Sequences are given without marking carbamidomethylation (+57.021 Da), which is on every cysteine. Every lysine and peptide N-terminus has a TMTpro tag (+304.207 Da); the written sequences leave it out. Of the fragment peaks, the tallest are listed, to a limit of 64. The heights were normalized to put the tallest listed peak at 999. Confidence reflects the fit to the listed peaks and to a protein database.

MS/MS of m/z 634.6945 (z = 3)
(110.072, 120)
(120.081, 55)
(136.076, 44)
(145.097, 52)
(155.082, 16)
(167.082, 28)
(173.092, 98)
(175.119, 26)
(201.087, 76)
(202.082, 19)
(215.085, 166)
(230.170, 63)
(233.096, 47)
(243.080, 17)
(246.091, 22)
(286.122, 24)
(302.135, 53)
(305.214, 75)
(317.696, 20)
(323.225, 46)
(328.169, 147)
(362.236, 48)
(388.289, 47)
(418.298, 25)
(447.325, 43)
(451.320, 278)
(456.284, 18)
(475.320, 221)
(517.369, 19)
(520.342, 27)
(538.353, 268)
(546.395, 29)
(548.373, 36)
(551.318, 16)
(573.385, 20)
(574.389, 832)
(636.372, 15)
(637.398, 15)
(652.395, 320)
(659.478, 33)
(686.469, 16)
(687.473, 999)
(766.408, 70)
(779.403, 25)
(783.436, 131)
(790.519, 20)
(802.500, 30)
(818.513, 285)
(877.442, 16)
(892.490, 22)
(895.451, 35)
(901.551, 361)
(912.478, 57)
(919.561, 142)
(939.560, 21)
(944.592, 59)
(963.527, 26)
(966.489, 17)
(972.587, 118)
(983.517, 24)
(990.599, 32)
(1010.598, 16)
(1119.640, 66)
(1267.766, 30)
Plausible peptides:
1) GIVLMTAEMNSK	0.99
Molecular formula: C70[13C]14H146N16[15N]4O24S2
Calculated mass: 1901.0611 Da
Mass error: +0.3 ppm
Explained intensity: 83%
Backbone bonds with an ion: 11 of 11
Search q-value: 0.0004
Measured neutral mass: 1901.062 Da
Stretches of unproven order: none
Peak annotations: [(145.097, "int TA-28"), (155.082, "int TA-18"), (173.092, "int TA"), (201.087, "int AE"), (202.082, "int NS"), (215.085, "int MT-18"), (233.096, "int MT"), (246.091, "int MN"), (302.135, "int TAE"), (305.214, "whole tag"), (317.696, "y3-18^2"), (362.236, "b1"), (447.325, "a2"), (451.320, "y1"), (475.320, "b2"), (520.342, "y2-18"), (538.353, "y2"), (546.395, "a3"), (574.389, "b3"), (652.395, "y3"), (659.478, "a4"), (687.473, "b4"), (766.408, "y4-17"), (783.436, "y4"), (790.519, "a5"), (818.513, "b5"), (895.451, "y5-17"), (901.551, "b6-18"), (912.478, "y5"), (919.561, "b6"), (966.489, "y6-17"), (972.587, "b7-18"), (983.517, "y6"), (990.599, "b7"), (1119.640, "b8")]

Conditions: The sample comes from Python bivittatus. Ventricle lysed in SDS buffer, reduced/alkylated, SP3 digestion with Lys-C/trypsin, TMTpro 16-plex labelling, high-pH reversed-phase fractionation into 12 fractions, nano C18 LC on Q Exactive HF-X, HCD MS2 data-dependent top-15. Sample details: material: heart ventricle tissue; mixed: pooled feeding timepoints (TMT multiplex). Digest: trypsin. Acquisition was done on Q Exactive HF-X. Fragment peaks have been charge-reduced to 1+ wherever their charge could be determined.